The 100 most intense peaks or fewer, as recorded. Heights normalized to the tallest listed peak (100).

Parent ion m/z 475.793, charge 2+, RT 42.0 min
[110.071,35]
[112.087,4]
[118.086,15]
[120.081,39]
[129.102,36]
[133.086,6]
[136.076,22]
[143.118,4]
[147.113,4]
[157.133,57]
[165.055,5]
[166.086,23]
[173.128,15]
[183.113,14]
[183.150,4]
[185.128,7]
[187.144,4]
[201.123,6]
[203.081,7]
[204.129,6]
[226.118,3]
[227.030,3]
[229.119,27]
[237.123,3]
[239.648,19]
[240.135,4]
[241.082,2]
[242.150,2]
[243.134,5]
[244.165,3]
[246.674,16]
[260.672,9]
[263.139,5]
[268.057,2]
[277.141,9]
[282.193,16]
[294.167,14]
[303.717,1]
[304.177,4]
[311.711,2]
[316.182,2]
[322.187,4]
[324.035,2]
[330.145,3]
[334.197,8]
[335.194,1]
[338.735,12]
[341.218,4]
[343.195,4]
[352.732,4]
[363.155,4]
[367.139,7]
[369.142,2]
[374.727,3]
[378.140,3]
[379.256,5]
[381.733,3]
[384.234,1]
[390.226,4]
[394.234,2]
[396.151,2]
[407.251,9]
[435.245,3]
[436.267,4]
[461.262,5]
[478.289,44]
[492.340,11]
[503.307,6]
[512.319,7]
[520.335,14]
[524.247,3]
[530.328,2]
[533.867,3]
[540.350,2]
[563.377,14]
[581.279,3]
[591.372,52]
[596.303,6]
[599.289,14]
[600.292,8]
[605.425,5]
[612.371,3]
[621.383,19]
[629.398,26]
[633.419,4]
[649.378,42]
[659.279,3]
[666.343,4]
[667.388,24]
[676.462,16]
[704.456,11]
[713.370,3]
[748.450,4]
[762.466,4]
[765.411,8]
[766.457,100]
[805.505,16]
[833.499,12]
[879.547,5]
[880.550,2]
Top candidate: ALHRIIEV - 0.85; or AIHRIIEV - 0.15
The sequence fits with Ile and with Leu.
Elemental formula: C43H75N13O11 | Backbone bonds with an ion: 7 of 7
Peak assignments (best match): 110.071 [imm. H]; 112.087 [imm. R-NH3]; 118.086 [y1]; 157.133 [a2]; 185.128 [b2]; 229.119 [y2-H2O]; 239.648 [b4++]; 243.134 [internal IE]; 294.167 [internal HR]; 304.177 [b3-H2O]; 322.187 [b3]; 352.732 [b6++]; 374.727 [y6-H2O++]; 407.251 [internal LHR]; 461.262 [b4-NH3]; 478.289 [b4]; 512.319 [internal RIIE]; 520.335 [internal LHRI]; 563.377 [a5]; 591.372 [b5]; 612.371 [y5-NH3]; 629.398 [y5]; 676.462 [a6]; 704.456 [b6]; 748.450 [y6-H2O]; 766.457 [y6]; 805.505 [a7]; 833.499 [b7]; 879.547 [y7]; 880.550 [y7 iso1]

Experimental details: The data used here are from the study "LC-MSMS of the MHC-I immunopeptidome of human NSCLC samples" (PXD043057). Source organism: Homo sapiens. Sample details: material: lung tumor tissue; clinical group: non-small cell lung carcinoma; extract: MHC class I immunoprecipitation (W6/32), eluted peptides. No protease step here; the peptides were measured undigested. Instrument of acquisition: orbitrap.